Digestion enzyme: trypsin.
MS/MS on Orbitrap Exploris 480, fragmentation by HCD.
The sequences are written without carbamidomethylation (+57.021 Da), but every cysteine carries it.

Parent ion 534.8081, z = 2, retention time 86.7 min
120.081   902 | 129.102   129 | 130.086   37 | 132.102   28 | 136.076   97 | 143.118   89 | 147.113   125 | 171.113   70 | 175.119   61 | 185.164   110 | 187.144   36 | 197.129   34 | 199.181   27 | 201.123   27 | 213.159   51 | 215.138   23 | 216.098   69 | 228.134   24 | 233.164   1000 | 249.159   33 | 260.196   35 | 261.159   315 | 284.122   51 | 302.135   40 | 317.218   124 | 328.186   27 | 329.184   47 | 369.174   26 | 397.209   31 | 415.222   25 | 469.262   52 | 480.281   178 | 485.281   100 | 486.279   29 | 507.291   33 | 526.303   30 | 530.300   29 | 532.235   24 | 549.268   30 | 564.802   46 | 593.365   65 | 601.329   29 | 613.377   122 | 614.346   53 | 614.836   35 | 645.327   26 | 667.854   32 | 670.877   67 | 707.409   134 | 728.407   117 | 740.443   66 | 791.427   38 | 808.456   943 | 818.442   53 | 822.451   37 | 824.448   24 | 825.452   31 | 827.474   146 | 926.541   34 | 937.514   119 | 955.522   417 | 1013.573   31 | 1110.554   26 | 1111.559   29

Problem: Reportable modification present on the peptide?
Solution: No, there is none to report.

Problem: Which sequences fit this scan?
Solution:
#1 IFTNIYGLK (0.99)

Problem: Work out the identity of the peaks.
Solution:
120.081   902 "Imm-F" | 129.102   129 "y(1)-H2O" | 130.086   37 "y(1)-NH3" | 132.102   28 "unassigned" | 136.076   97 "Imm-Y" | 143.118   89 "int. GL-CO" | 147.113   125 "y(1)" | 171.113   70 "int. GL" | 175.119   61 "unassigned" | 185.164   110 "unassigned" | 187.144   36 "unassigned" | 197.129   34 "unassigned" | 199.181   27 "unassigned" | 201.123   27 "unassigned" | 213.159   51 "unassigned" | 215.138   23 "unassigned" | 216.098   69 "int. TN" | 228.134   24 "int. NI" | 233.164   1000 "a(2)" | 249.159   33 "unassigned" | 260.196   35 "y(2)" | 261.159   315 "b(2)" | 284.122   51 "unassigned" | 302.135   40 "unassigned" | 317.218   124 "y(3)" | 328.186   27 "unassigned" | 329.184   47 "int. TNI" | 369.174   26 "unassigned" | 397.209   31 "unassigned" | 415.222   25 "unassigned" | 469.262   52 "y(8)-H2O++" | 480.281   178 "y(4)" | 485.281   100 "unassigned" | 486.279   29 "unassigned" | 507.291   33 "unassigned" | 526.303   30 "unassigned" | 530.300   29 "unassigned" | 532.235   24 "unassigned" | 549.268   30 "unassigned" | 564.802   46 "unassigned" | 593.365   65 "y(5)" | 601.329   29 "unassigned" | 613.377   122 "unassigned" | 614.346   53 "unassigned" | 614.836   35 "unassigned" | 645.327   26 "unassigned" | 667.854   32 "unassigned" | 670.877   67 "unassigned" | 707.409   134 "y(6)" | 728.407   117 "unassigned" | 740.443   66 "unassigned" | 791.427   38 "y(7)-NH3" | 808.456   943 "y(7)" | 818.442   53 "unassigned" | 822.451   37 "unassigned" | 824.448   24 "unassigned" | 825.452   31 "unassigned" | 827.474   146 "unassigned" | 926.541   34 "unassigned" | 937.514   119 "y(8)-H2O" | 955.522   417 "y(8)" | 1013.573   31 "unassigned" | 1110.554   26 "unassigned" | 1111.559   29 "unassigned"
Probably mixed in: FIIVDSVVDKPNVR, charge 3, m/z 534.31; its peaks: 175.12 (y(1)), 485.28 (y(4)), 613.38 (y(5)), 728.41 (y(6)), 827.47 (y(7)), 926.54 (y(8)), 1013.57 (y(9))